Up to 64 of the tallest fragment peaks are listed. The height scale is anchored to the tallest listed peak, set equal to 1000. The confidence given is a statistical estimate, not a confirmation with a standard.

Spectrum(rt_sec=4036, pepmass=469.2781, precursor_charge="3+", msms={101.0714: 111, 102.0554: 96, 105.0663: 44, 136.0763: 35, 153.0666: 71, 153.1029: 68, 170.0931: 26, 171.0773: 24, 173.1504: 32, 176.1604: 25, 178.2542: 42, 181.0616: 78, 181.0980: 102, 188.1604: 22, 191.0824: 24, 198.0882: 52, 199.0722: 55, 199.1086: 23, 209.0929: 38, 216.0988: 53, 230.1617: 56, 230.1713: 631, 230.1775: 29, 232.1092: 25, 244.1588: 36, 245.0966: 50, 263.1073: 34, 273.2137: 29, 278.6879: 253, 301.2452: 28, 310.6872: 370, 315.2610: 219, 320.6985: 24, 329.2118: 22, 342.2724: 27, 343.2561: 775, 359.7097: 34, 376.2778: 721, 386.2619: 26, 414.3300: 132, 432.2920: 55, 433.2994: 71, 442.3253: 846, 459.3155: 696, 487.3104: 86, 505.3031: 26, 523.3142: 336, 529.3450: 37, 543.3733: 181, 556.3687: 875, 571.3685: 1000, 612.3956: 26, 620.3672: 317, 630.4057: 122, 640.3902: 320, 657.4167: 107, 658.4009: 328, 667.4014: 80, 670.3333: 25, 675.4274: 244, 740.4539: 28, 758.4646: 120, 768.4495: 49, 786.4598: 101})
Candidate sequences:
1. [TMT6plex]-LVESQPM[Oxidation]K[TMT6plex] [confident]
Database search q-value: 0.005; Protein: Cytochrome bd ubiquinol oxidase subunit I (Dhaf_1310, B8G248); Species: Desulfitobacterium hafniense; Cleavage: one end was not made by the enzyme; Order not fixed by the main ion series: none
Interpreted peaks: 376.2778 is y1, 523.3142 is y2, 620.3672 is y3, 310.6872 is y3++, 343.2561 is b1, 442.3253 is b2, 571.3685 is b3, 658.4009 is b4, 786.4598 is b5, 459.3155 is y2-CH4SO, 505.3031 is y2-H2O, 556.3687 is y3-CH4SO, 278.6879 is y3-CH4SO++, 640.3902 is b4-H2O, 768.4495 is b5-H2O, 315.2610 is a1, 414.3300 is a2, 543.3733 is a3, 630.4057 is a4, 758.4646 is a5, 198.0882 is internal-SQ-H2O, 216.0988 is internal-SQ, 245.0966 is internal-PM[Oxidation], 101.0714 is immonium Q, 102.0554 is immonium E, 230.1713 is tag ion

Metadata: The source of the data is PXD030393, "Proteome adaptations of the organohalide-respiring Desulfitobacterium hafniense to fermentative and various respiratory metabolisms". The sample is from Desulfitobacterium hafniense DCB-2. Recorded for this sample: strain: DCB-2; material: cells; extract: OFF-Gel peptide fraction; fraction: 06. The proteins were cleaved with trypsin. The spectra come from Orbitrap Fusion Lumos, and fragmentation was by HCD.